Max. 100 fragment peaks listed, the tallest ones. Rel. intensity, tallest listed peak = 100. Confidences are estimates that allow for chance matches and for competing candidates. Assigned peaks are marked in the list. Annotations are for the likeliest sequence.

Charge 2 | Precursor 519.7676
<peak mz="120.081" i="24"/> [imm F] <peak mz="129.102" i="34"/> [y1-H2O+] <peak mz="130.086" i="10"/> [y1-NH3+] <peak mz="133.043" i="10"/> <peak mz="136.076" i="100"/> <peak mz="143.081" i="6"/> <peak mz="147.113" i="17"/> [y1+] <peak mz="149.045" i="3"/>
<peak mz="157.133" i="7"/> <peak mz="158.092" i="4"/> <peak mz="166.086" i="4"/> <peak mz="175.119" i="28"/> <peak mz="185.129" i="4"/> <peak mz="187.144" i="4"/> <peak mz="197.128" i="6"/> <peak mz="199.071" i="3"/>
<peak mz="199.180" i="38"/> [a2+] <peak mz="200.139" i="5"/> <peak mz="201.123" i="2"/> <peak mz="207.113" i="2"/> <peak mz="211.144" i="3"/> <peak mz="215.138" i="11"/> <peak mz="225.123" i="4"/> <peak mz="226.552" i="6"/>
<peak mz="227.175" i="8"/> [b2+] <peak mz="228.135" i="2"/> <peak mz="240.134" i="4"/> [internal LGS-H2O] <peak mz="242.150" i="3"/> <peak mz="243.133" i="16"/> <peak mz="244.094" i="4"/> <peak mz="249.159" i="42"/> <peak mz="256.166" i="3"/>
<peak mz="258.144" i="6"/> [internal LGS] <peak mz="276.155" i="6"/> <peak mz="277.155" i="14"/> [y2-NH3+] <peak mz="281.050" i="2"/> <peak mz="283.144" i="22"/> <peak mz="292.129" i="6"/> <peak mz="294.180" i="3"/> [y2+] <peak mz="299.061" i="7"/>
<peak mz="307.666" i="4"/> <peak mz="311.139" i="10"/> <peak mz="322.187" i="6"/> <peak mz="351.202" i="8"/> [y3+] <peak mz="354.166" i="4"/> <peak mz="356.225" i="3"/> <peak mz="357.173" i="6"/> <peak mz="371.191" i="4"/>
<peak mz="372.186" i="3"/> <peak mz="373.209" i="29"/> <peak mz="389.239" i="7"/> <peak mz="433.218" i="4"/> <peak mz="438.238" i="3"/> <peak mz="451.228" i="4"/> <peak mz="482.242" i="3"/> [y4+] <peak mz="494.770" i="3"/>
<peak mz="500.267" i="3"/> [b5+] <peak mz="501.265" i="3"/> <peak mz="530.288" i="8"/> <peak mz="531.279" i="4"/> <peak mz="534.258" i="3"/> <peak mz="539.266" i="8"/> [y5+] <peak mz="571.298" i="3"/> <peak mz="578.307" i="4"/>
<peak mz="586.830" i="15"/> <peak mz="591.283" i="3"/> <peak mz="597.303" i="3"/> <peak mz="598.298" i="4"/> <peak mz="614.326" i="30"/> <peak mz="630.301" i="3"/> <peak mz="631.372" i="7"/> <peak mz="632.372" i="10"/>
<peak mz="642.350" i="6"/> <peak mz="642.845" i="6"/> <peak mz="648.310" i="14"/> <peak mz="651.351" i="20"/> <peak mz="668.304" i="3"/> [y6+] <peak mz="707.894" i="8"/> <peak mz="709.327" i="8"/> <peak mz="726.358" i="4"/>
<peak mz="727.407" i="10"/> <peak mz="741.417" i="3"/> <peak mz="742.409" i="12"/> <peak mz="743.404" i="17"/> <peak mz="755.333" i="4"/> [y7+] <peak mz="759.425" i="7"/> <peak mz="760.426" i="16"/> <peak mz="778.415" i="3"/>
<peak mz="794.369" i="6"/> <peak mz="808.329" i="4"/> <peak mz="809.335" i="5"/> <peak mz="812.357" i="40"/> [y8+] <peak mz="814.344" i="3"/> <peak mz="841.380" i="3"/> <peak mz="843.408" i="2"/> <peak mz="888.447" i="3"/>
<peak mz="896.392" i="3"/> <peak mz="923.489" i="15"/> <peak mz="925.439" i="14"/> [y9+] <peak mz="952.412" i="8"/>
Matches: {"LLGSEGMGFK": "99%"}
PTMs: none; Theoretical neutral mass: 1037.5216 Da; Share of listed intensity explained: 26%; Cleavages seen: 9 of 9; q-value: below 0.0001; Source protein: Acyl-CoA dehydrogenase (Ferpe_1160, H9UCL6); Residues: 224-233; Organism: Fervidobacterium pennivorans; Neutral mass: 1037.521 Da; Peptide ends: one end was not made by the enzyme

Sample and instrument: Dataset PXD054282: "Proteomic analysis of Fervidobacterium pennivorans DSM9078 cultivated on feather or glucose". The material is from Fervidobacterium pennivorans DSM 9078. Sample conditions: strain: DSM 9078; genome: CP003260. The protein sample was treated with trypsin for digestion. Measured on Orbitrap Exploris 480.